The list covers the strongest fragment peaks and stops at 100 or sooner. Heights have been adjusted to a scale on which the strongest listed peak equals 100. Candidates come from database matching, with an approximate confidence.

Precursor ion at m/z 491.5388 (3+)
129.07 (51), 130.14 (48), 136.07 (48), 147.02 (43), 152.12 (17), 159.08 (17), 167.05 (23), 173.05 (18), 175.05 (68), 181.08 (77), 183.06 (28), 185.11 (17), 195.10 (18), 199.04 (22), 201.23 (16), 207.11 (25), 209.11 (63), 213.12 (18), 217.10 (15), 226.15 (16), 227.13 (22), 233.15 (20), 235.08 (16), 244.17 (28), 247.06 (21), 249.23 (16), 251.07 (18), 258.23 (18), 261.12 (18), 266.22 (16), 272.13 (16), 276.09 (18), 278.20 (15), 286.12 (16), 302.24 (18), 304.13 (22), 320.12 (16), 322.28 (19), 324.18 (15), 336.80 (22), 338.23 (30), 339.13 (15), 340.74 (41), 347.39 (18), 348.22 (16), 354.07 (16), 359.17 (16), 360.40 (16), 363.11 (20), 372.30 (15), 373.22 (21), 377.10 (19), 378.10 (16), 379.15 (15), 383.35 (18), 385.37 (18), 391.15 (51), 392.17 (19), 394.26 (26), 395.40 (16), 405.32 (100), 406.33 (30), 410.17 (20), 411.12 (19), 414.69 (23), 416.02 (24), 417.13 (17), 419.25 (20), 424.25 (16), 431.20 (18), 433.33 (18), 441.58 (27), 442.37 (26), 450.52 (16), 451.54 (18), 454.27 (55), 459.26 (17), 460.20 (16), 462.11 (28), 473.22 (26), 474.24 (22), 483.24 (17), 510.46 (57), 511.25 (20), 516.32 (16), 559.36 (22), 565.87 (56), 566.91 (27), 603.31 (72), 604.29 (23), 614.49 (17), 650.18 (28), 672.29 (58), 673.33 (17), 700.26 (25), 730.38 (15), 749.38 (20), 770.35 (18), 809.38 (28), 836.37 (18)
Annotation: 175.05 -> y1 +R, 304.13 -> y2 +E, 391.15 -> y3 +S, 603.31 -> y5 +PD, 770.35 -> y6 +S[+79.9663], 454.27 -> y7^2+ +H, 559.36 -> y9^2+ +PL, 672.29 -> y11^2+ +PE, 227.13 -> b2 +EP, 405.32 -> y7-H3PO4^2+, 209.11 -> b2-H2O, 199.04 -> a2, 340.74 -> y8^3+ or y9-H3PO4^3+, 510.46 -> y8^2+ or y9-H3PO4^2+, 392.17 -> y3 M+1, 604.29 -> y5 M+1
Peptide call: EPEPLHS[+79.9663]PDSER
Match confidence: confident
Lower-ranked matches: -
Modifications: phosphorylation on S7; Formula: C58H90N17O26P; Theoretical neutral mass: 1471.5981 Da; Precursor mass error: -2.4 ppm; Protein: Ral GTPase-activating protein subunit alpha-1 (Ralgapa1, Q6GYP7); Location: 1471-1482; Precursor neutral mass: 1471.595 Da

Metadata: Sample from Mus musculus. MS used: Orbitrap Fusion Lumos. Low-resolution MS/MS; allow 0.5 m/z on fragment masses.